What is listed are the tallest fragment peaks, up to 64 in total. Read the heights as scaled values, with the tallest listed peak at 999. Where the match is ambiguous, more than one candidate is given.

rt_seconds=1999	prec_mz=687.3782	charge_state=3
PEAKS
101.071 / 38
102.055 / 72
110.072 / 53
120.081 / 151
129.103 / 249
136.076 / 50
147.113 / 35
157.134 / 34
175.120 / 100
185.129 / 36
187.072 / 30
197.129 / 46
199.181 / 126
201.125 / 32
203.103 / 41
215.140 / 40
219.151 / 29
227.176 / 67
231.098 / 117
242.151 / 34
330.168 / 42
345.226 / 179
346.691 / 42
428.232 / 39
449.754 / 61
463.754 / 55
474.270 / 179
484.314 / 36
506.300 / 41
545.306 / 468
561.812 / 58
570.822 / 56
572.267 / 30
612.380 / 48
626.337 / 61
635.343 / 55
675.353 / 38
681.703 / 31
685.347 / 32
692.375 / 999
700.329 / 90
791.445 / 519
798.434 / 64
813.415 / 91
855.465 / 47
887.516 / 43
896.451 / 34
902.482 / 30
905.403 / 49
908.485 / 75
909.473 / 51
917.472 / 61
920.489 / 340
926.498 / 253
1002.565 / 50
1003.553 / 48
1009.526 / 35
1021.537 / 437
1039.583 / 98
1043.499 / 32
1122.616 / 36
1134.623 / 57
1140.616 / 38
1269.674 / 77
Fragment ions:
175.120  y(1) +R
345.226  y(3) +GI
474.270  y(4) +E
545.306  y(5) +A
692.375  y(6) +F
346.691  y(6)(2+)
791.445  y(7) +V
920.489  y(8) +E
1021.537  y(9) +T
1134.623  y(10) +L
917.472  y(17)(2+)
227.176  b(2) +IL
484.314  b(4) +KE
612.380  b(5) +Q
798.434  b(7) +GE
855.465  b(8) +G
428.232  b(8)(2+)
926.498  b(9) +A
463.754  b(9)(2+)
1039.583  b(10) +L
570.822  b(11)(2+) +T
1269.674  b(12) +E
635.343  b(12)(2+)
675.353  y(6)-17
902.482  y(8)-18
908.485  b(9)-18
909.473  b(9)-17
1122.616  b(11)-18
561.812  b(11)-18(2+)
626.337  b(12)-18(2+)
199.181  a(2)
681.703  precursor-17(3+)
157.134  internal AL-28
185.129  internal AL
187.072  internal GE
197.129  internal LT-18
203.103  internal TE-28
215.140  internal LT
231.098  internal TE
242.151  internal GAL
330.168  internal TEV
101.071  Imm-Q
102.055  Imm-E
120.081  Imm-F
Candidates, best first:
1. ILKEQGEGALTEVFAEGIR (high)
Theoretical neutral mass: 2059.0950 Da; Matched intensity: 83%; Backbone bonds with an ion: 14 of 18; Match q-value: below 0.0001; Precursor neutral mass: 2059.113 Da; Order taken from the database: K3-E4, G6-E7, G17-I18

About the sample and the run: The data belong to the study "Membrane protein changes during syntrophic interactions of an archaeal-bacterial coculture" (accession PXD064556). Species in the dataset: Nitratidesulfovibrio vulgaris str. Hildenborough and Methanococcus maripaludis S2. Sample conditions: material: whole cells; medium: CCMA medium, anaerobic, 37 °C; time: stationary phase. Cleavage enzyme: trypsin. Acquired on Orbitrap Exploris 480 with HCD.